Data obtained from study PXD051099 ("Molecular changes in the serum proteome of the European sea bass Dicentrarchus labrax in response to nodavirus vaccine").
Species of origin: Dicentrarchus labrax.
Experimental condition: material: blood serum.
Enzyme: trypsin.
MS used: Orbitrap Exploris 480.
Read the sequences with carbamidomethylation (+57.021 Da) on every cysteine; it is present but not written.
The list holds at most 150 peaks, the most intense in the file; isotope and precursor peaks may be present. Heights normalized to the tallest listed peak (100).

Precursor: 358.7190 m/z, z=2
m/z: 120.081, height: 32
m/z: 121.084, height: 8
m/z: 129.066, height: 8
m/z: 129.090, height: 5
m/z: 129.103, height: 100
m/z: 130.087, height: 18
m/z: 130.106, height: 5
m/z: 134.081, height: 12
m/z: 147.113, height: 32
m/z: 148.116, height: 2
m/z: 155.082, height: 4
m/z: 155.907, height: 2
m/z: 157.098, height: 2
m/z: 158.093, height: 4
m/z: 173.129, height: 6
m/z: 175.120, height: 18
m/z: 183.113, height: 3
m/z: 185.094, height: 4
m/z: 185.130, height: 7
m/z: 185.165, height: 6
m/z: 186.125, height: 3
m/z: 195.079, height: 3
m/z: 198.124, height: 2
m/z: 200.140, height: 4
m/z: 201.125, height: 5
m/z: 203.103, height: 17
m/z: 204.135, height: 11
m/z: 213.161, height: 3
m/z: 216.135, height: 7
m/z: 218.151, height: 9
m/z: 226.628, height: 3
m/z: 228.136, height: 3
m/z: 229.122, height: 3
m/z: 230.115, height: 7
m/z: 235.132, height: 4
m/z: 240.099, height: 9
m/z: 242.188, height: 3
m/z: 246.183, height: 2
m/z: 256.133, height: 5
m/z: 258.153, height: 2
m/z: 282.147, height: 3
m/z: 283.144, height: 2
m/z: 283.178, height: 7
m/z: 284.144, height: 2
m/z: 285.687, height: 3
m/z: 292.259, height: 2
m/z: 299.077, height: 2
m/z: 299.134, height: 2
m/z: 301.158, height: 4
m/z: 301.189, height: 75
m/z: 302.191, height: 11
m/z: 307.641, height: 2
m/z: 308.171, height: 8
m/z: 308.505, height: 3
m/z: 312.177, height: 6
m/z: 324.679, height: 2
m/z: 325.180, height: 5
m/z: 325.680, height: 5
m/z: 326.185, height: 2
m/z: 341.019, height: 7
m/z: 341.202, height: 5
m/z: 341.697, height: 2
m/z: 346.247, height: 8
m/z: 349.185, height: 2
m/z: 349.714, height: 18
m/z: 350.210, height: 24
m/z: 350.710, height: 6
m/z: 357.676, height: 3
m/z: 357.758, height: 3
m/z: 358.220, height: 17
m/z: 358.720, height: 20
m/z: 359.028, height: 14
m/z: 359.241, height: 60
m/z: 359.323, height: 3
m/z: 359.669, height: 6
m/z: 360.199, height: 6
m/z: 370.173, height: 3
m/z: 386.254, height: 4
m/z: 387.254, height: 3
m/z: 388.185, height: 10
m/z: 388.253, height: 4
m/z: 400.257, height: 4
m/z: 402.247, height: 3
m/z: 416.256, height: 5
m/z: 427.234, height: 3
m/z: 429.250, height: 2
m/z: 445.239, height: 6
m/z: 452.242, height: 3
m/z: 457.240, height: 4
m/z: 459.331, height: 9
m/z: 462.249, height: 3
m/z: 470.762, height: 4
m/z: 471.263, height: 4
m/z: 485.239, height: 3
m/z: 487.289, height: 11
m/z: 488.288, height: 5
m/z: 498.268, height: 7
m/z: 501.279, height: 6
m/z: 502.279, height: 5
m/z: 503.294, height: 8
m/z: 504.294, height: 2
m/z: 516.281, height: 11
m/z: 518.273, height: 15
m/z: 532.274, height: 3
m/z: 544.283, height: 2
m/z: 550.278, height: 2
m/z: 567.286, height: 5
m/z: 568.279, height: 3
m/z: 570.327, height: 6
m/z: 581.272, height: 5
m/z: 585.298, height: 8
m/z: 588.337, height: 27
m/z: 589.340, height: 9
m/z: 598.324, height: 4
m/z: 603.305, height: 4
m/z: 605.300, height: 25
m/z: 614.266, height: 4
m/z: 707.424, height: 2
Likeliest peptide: KTSVPGK - 99%
Theoretical neutral mass: 715.4228 Da
Matched intensity: 40%
Backbone bonds with an ion: 6 of 6
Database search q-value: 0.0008
Source protein: Zgc:153704 (A0A8P4GUE9)
Protein's organism: Dicentrarchus labrax
Residues the ladder does not order: none
Matched peaks: 147.113 = y(1), 204.135 = y(2), 301.189 = y(3), 400.257 = y(4), 487.289 = y(5), 588.337 = y(6), 416.256 = b(4), 570.327 = b(6), 129.103 = y(1)-H2O, 130.087 = y(1)-NH3, 186.125 = y(2)-H2O, 283.178 = y(3)-H2O, 349.714 = prec-H2O++, 350.210 = prec-NH3++, 358.720 = prec++, 130.106 = y(1)-H2O iso1, 148.116 = y(1) iso1, 302.191 = y(3) iso1, 350.710 = prec-NH3++ iso1, 488.288 = y(5) iso1, 589.340 = y(6) iso1